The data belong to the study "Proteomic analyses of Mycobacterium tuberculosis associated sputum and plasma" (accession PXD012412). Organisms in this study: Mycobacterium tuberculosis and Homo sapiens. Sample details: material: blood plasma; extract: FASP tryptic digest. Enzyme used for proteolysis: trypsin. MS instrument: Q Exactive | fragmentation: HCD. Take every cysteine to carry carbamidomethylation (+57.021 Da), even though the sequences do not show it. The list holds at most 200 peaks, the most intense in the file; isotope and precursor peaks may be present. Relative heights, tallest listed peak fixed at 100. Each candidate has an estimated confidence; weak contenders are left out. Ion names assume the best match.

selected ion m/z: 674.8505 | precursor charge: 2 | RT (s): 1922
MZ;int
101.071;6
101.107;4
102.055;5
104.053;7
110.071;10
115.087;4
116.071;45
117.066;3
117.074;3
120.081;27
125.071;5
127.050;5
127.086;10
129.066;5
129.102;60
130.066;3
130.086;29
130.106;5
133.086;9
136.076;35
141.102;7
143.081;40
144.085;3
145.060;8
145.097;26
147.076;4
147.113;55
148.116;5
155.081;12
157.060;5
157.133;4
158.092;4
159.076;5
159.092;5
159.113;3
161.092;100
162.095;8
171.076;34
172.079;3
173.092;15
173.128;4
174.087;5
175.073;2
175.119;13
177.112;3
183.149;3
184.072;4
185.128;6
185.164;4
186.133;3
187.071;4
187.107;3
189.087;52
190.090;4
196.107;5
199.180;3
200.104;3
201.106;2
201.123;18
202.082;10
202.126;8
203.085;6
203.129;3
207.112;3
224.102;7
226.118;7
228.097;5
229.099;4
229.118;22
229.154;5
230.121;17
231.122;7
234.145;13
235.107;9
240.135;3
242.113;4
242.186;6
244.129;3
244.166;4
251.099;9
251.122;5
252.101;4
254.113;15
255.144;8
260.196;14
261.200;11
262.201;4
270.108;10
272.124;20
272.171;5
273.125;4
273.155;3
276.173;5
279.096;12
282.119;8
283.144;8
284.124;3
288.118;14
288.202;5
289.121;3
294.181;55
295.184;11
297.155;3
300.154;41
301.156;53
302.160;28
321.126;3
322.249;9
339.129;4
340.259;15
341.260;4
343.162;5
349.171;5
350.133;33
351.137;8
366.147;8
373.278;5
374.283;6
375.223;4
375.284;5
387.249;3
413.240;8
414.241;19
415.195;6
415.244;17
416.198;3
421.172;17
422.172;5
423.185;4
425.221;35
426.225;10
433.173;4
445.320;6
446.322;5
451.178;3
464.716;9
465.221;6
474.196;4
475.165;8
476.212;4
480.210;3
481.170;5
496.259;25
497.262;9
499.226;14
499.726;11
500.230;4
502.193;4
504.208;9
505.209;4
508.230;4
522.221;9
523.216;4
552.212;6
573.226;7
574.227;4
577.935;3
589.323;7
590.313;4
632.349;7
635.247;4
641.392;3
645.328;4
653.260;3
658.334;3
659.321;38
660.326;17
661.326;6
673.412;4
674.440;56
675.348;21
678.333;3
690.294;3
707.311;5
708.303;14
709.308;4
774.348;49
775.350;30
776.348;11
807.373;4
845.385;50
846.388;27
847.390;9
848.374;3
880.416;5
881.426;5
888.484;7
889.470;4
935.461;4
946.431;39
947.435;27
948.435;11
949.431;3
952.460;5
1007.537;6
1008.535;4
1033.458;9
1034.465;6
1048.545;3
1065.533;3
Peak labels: Imm-K 101.107, Imm-M 104.053, y(1)-H2O 129.102, y(1)-NH3 130.086, y(1)-H2O 13C 130.106, y(1) 147.113, y(1) 13C 148.116, a(2) 174.087, b(2)-H2O 184.072, b(2) 202.082, y(2) 234.145, a(3) 273.155, b(3)-NH3 284.124, y(3) 349.171, y(4) 480.210, b(6) 641.392, y(6)-H2O 690.294, y(6) 708.303, y(6) 13C 709.308, y(7) 807.373, y(8) 935.461, y(9) 1048.545
Peptide call: NSVIKVPMMN[+0.9840]SK
Posterior probability: 0.60
Other candidates: something else [0.40]
Observed mass: 1347.686 Da